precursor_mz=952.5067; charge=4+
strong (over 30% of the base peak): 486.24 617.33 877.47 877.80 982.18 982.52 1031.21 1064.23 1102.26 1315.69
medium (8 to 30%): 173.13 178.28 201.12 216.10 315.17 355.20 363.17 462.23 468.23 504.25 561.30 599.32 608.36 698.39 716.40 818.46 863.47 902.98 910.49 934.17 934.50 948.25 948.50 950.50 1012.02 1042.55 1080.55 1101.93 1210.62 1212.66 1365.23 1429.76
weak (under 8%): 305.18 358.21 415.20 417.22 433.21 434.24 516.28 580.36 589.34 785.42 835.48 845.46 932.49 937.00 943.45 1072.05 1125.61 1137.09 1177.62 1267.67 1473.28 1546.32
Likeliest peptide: SIMTAIVFSGAVPIFIHPEIDNELGISHGITLESAK (confident)
Chemical formula: C173H276N42O52S
Theoretical neutral mass: 3805.9964 Da
Explained intensity: 87%
Bonds covered: 18 of 35
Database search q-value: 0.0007
Organism: Bacillus subtilis
Neutral mass: 3805.998 Da
Order not fixed by the main ion series: S1-I2, M3-T4, P13-I14, P18-L24, G25-I26, S27-H28, G29-E33, S34-K36
Fragment assignments: 305.18 y3, 818.46 y8, 1042.55 y10, 1212.66 y12, 1012.02 y19^2, 1080.55 y20^2, 1137.09 y21^2, 1210.62 y22^2, 1315.69 y24^2, 877.47 y24^3, 1365.23 y25^2, 910.49 y25^3, 934.17 y26^3, 982.18 y28^3, 1546.32 y29^2, 1031.21 y29^3, 1064.23 y30^3, 1101.93 y31^3, 1125.61 y32^3, 201.12 b2, 433.21 b4, 504.25 b5, 617.33 b6, 716.40 b7, 863.47 b8, 950.50 b9, 1177.62 b12, 1072.05 y20-NH3^2, 415.20 b4-H2O, 486.24 b5-H2O, 599.32 b6-H2O, 698.39 b7-H2O, 845.46 b8-H2O, 932.49 b9-H2O, 173.13 a2, 589.34 a6, 948.25 precursor-NH3^4, 216.10 int SGA, 315.17 int SGAV, 358.21 int PIF, 363.17 int FSGA, 417.22 int IMTA, 608.36 int PIFIH, 877.80 y24^3 M+1, 934.50 y26^3 M+1, 948.50 precursor-NH3^4 M+1, 982.52 y28^3 M+1, 1102.26 y31^3 M+1

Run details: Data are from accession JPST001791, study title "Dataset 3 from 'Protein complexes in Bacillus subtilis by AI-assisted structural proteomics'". organism=Bacillus subtilis subsp. subtilis str. 168. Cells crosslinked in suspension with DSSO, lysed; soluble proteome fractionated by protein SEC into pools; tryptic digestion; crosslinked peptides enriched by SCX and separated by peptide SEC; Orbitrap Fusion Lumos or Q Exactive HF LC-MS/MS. Sample details: strain: 168; material: cells, soluble proteome; treatment: in-cell crosslinking with DSSO; extract: crosslinked peptides enriched by cation exchange and size exclusion chromatography. Enzymatic digestion was performed using trypsin. MS/MS acquired on Orbitrap Fusion Lumos.